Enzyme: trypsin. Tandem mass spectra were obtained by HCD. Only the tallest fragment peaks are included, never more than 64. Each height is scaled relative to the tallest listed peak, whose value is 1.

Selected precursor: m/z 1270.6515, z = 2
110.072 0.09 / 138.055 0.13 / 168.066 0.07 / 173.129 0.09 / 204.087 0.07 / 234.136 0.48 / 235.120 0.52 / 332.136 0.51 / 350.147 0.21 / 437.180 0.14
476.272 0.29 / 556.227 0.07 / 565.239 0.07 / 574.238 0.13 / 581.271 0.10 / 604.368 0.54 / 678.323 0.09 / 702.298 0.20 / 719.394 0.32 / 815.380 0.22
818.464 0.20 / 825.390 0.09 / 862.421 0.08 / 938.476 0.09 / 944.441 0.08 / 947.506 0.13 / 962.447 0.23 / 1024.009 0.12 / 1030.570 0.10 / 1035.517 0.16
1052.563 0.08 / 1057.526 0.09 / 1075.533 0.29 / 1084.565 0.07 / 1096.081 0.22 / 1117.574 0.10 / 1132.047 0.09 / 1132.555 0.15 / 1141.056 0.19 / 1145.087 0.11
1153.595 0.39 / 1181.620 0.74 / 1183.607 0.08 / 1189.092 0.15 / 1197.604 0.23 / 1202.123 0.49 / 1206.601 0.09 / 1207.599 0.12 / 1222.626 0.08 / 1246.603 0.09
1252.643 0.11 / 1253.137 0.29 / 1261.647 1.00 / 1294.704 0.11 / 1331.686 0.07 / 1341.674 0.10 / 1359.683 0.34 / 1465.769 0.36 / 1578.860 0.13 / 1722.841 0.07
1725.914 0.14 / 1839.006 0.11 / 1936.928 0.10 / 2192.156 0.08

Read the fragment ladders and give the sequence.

A neutral mass of 2539.288 Da follows from the precursor at m/z 1270.6515 with charge 2+.

Starting from water plus a proton (19.018), the y series reads from the C-terminus:
y? 476.272: +457.254 = an unresolved gap
y? 604.368: +128.096 = K
y? 719.394: +115.026 = D
y? 818.464: +99.070 = V
y? 947.506: +129.042 = E
y? 1084.565: +137.059 = H
y? 1181.620: +97.055 = P
y? 1294.704: +113.084 = L/I
y? 1465.769: +171.065 = a gap consistent with G + N
y? 1578.860: +113.091 = L/I
y? 1725.914: +147.054 = F
y? 1839.006: +113.092 = L/I
From the end of the y ladder to the whole peptide (MH+): 701.29 = an unresolved gap

The b-ion series, read from the N-terminus, with a start of 1.007 (one proton):
b2 235.120: +234.113 = a gap consistent with A + Y, or F + S, or H + P
b3 350.147: +115.027 = D
b4 437.180: +87.033 = S
b5 574.238: +137.058 = H
b6 702.298: +128.060 = Q
b7 815.380: +113.082 = L/I
b8 962.447: +147.067 = F
b9 1075.533: +113.086 = L/I
b10 1132.555: +57.022 = G
b11 1246.603: +114.048 = N
b12 1359.683: +113.080 = L/I
b? 1722.841: +363.158 = an unresolved gap
b? 1936.928: +214.087 = a gap consistent with D + V

Combined: <gap 234.113>DSHQLFLGNLPHEVDK<gap 457.254>. These steps give only the mass of each gap. L stands for leucine or isoleucine, which have the same mass.

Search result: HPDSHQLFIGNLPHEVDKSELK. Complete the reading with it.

- HP: calculated 234.112, observed 234.113
- SELK: calculated 457.254, observed 457.254
Its calculated mass is 2539.282 Da, and the precursor gives 2539.288.

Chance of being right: 99%
Peak labels: imm H (110.072), b2 (235.120), b3-H2O (332.136), b3 (350.147), b4 (437.180), y4 (476.272), b5-H2O (556.227), internal-PDSHQ (565.239), b5 (574.238), y5 (604.368), internal-PDSHQL (678.323), b6 (702.298), y6 (719.394), b7 (815.380), y7 (818.464), b8-H2O (944.441), y8 (947.506), b8 (962.447), b18-H2O++ (1024.009), y18++ (1052.563), b9-H2O (1057.526), b9 (1075.533), y9 (1084.565), y19++ (1096.081), b20-H2O++ (1132.047), b10 (1132.555), b20++ (1141.056), y20-NH3++ (1145.087), y20++ (1153.595), y10 (1181.620), b21-NH3++ (1189.092), b21++ (1197.604), y21++ (1202.123), b11 (1246.603), precursor-H2O++ (1261.647), y11 (1294.704), a12 (1331.686), b12-H2O (1341.674), b12 (1359.683), y13 (1465.769), y14 (1578.860), b15 (1722.841), y15 (1725.914), y16 (1839.006), b17 (1936.928)